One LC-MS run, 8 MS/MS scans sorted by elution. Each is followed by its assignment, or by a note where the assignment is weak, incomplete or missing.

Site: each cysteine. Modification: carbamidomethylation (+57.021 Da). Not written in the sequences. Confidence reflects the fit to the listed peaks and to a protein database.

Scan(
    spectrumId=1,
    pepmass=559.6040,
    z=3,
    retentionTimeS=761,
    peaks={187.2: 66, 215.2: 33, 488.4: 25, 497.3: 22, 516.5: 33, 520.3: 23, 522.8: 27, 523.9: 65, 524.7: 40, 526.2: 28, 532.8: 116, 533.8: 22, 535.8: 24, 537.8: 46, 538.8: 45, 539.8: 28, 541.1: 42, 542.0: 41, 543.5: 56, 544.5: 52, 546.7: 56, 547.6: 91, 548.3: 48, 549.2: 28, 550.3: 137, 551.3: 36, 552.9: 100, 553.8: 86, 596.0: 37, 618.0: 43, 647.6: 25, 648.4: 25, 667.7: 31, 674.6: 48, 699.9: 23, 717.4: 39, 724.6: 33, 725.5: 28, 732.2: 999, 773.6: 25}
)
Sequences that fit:
1. TIDLCNNPM(ox)TKEPK (0.75)
Measured neutral mass: 1675.790 Da
Assignments: 537.8 y9++; 618.0 y10++; 732.2 y12++; 215.2 b2

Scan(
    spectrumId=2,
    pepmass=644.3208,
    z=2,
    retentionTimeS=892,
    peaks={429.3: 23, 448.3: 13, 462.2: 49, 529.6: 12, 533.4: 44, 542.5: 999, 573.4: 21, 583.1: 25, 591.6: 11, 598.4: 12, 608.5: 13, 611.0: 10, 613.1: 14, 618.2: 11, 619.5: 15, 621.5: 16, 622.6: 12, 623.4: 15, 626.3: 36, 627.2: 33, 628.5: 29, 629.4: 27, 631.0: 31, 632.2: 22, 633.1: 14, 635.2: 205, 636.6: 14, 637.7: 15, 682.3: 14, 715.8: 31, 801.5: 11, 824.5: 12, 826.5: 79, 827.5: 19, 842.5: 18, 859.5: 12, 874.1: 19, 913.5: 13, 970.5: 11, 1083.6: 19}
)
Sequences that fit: none found
Measured neutral mass: 1286.627 Da

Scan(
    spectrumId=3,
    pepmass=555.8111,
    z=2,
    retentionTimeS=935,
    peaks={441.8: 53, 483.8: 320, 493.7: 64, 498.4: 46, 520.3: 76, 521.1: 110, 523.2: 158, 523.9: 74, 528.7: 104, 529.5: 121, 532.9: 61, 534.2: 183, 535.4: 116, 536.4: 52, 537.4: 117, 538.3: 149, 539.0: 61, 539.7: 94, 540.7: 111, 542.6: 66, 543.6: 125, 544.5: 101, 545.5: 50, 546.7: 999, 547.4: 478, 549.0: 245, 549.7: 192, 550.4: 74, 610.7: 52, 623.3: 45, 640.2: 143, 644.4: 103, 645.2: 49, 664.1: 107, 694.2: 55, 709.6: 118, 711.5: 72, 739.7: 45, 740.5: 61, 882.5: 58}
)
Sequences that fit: no reliable match
Measured neutral mass: 1109.608 Da

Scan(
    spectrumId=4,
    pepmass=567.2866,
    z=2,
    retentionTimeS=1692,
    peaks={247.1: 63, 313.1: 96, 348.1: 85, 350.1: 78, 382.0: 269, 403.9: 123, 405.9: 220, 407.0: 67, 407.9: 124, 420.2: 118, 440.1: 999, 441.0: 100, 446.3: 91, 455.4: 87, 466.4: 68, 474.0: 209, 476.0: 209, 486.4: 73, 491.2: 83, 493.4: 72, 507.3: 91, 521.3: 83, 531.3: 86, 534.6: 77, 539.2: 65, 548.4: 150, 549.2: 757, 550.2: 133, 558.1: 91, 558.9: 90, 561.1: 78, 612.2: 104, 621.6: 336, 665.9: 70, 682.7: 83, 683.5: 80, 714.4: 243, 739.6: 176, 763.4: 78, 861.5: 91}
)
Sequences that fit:
1. SGQFPMPELK (0.65)
Measured neutral mass: 1132.559 Da
Assignments: 486.4 y4; 714.4 y6; 861.5 y7; 420.2 b4; 558.1 prec-H2O++

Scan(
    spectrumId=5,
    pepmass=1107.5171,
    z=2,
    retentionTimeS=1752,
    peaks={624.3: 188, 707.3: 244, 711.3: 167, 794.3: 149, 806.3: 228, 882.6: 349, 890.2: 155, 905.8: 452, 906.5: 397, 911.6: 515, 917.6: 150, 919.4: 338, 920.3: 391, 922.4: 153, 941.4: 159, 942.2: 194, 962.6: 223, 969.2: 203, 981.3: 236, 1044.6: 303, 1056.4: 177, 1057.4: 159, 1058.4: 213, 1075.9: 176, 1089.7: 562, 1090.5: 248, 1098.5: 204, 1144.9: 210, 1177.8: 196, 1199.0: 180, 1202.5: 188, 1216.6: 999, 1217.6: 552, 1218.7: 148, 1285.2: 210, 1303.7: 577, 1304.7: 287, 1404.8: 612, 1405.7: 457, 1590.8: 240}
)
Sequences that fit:
1. NYQM(ox)ASVTSPSLIVECGGER (0.85)
Intensity explained: 51%; Backbone bonds with an ion: 9 of 19; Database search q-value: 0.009; Measured neutral mass: 2213.020 Da
Assignments: 707.3 y6; 806.3 y7; 919.4 y8; 1216.6 y11; 1303.7 y12; 1404.8 y13; 1590.8 y15; 969.2 y18++; 624.3 b5; 711.3 b6; 911.6 b8; 981.3 b9-NH3; 1098.5 prec-H2O++; 1217.6 y11 M+1; 1304.7 y12 M+1; 1405.7 y13 M+1

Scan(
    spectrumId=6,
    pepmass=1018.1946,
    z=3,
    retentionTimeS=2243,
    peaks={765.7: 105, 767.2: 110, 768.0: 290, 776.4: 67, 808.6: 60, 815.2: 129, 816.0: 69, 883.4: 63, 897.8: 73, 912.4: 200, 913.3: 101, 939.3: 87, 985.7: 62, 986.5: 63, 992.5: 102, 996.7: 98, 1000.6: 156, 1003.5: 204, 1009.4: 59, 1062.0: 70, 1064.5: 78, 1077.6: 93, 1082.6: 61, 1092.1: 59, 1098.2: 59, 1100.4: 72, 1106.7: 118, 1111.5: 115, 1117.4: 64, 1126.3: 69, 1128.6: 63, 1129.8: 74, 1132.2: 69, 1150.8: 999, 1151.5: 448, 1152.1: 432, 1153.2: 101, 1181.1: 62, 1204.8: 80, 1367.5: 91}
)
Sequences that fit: not identified
Measured neutral mass: 3051.562 Da

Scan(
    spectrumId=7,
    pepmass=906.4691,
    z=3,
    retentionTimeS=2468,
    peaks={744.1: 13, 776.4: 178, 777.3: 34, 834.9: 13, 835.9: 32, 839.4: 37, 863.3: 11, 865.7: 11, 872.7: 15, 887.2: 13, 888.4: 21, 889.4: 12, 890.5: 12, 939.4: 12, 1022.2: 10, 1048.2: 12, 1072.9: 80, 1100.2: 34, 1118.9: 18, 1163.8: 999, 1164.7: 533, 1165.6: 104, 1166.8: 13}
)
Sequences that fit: no reliable match
Measured neutral mass: 2716.385 Da

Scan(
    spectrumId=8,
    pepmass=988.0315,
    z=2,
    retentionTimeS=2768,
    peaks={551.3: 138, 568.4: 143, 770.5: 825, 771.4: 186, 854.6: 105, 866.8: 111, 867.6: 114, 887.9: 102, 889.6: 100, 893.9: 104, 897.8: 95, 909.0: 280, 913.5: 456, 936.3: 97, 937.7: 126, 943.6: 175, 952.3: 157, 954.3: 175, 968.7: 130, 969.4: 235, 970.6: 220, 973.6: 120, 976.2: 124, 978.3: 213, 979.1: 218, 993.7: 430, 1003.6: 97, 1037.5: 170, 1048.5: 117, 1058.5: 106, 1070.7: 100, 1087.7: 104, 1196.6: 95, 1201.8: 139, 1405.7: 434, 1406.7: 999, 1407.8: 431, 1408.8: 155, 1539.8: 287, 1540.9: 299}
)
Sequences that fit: unknown
Measured neutral mass: 1974.048 Da

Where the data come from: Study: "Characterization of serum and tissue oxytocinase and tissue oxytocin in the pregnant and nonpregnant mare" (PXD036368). The sample under study is from Equus caballus. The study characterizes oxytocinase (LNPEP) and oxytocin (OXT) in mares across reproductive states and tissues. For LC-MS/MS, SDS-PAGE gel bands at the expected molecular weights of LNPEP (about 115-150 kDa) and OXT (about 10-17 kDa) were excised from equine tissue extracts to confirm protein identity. Enzyme: trypsin. Acquired on Orbitrap Fusion. Fragment masses are of low resolution, good to about 0.5 m/z.